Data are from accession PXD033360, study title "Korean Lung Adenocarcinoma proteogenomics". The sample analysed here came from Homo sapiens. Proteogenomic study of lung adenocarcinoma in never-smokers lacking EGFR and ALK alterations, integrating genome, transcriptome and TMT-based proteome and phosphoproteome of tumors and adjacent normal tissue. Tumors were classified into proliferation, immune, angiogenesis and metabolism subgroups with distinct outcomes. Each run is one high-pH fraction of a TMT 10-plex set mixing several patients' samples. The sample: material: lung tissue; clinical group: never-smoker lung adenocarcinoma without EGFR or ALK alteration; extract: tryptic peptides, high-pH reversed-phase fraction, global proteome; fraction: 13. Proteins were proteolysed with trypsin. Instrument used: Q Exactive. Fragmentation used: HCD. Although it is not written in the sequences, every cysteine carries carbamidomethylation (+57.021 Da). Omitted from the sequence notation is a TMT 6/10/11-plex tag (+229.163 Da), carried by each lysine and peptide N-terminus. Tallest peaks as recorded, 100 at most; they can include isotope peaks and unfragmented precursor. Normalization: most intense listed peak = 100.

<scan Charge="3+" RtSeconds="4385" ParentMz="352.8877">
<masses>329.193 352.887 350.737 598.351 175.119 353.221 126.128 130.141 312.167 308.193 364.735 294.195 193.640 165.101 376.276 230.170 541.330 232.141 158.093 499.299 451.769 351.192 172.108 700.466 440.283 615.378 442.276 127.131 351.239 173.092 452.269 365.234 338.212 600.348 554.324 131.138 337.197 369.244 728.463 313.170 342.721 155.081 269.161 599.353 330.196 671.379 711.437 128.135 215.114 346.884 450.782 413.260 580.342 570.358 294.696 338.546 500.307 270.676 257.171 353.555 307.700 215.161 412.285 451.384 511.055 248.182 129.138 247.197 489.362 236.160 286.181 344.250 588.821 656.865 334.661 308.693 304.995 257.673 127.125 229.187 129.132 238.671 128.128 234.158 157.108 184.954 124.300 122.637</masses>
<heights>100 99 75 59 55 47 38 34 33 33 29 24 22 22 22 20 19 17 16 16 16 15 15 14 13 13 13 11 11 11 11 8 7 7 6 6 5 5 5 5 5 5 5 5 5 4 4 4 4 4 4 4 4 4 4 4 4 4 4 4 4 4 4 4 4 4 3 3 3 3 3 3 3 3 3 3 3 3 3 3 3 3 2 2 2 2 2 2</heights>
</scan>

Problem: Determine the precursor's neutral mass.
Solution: The value is 1055.641 Da, the product of (m/z − 1.00728) and 3.

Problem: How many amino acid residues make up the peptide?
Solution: The peptide is 7 residues long.

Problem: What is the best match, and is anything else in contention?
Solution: TQRLPGR (good, 95%)

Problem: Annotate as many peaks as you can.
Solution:
126.128 reporter ion
127.125 reporter ion
127.131 reporter ion
128.128 reporter ion
128.135 reporter ion
129.132 reporter ion
129.138 reporter ion
130.141 reporter ion
131.138 reporter ion
155.081 internal PG
157.108 y1-18
158.093 y1-17
165.101 y3^2
175.119 y1
215.114 y2-17
230.170 tag ion
232.141 y2
308.193 b3^2
308.693 b3^2 M+1
312.167 y3-17
313.170 y3-17 M+1
329.193 y3
330.196 y3 M+1
346.884 prec-18^3
352.887 prec^3
353.221 prec^3 M+1
353.555 prec^3 M+2
364.735 b4^2
365.234 b4^2 M+1
413.260 b5^2
442.276 y4
598.351 b3-17
599.353 b3-17 M+1
615.378 b3
700.466 a4
711.437 b4-17
728.463 b4

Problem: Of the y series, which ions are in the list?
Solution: y1, y2, y3 and y4.

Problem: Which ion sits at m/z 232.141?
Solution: Identity of m/z 232.141: y2 - the last 2 residues (GR), charge 1+.

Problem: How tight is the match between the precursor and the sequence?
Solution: The error is +0.9 ppm, given a calculated m/z of 352.8874.